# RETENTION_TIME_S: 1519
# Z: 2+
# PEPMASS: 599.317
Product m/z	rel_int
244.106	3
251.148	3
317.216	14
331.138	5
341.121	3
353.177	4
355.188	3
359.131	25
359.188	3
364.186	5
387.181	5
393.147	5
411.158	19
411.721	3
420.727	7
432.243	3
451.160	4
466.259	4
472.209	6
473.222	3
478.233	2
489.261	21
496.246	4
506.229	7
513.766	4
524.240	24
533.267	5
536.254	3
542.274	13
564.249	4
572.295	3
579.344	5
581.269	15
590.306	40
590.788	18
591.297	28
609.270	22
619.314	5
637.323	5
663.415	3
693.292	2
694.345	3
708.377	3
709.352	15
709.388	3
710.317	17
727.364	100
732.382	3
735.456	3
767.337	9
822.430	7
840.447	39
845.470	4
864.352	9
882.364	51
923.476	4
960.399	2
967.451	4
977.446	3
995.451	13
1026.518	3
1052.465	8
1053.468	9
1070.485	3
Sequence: not identified
Neutral mass: 1196.619 Da

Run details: Sample conditions: organism: Macaca fascicularis; material: sperm. The proteins were cleaved with trypsin. Data acquired on timsTOF Pro.